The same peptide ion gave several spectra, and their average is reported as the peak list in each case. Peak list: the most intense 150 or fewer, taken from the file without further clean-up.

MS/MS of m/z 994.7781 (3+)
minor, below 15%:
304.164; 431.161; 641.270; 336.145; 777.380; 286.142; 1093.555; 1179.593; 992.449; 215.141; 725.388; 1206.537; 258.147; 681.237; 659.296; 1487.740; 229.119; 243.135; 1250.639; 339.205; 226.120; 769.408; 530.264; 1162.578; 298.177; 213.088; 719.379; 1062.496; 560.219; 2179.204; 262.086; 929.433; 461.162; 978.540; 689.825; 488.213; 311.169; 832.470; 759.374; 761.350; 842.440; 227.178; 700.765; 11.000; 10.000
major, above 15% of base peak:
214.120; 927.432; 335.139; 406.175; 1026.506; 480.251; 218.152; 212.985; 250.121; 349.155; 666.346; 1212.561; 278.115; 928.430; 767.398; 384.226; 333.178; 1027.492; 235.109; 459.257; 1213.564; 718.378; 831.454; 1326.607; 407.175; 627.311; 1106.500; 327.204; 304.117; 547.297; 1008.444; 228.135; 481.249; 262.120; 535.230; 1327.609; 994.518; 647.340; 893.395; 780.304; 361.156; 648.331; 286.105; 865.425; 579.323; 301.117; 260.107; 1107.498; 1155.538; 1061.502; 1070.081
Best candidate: (cm)-GVLGYTEDDVVSTDFNGEVC(cam)TSVFDAK 0.99
Modifications: carboxymethylation on the N-terminus and carbamidomethylation on C20
Molecular formula: C128H192N30O50S
Backbone bonds with an ion: 14 of 26
Order not fixed by the main ion series: G1-D8, S12-F15, A26-K27
Peak annotations: 218.152 (y2), 286.105 (internal STD-H2O), 286.142 (internal GEV), 301.117 (internal NGE), 304.117 (internal STD), 333.178 (y3), 361.156 (internal VC(cam)T), 480.251 (y4), 481.249 (y4 isotope), 530.264 (b5-H2O), 579.323 (y5), 648.331 (y6-H2O), 666.346 (y6), 767.398 (y7), 893.395 (b8), 927.432 (y8), 928.430 (y8 isotope), 929.433 (y8 2nd isotope), 1008.444 (b9), 1026.506 (y9), 1155.538 (y10), 1206.537 (b11), 1212.561 (y11), 1213.564 (y11 isotope), 1326.607 (y12), 1327.609 (y12 isotope)

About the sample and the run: Origin (species): Escherichia coli. Frag. method: HCD.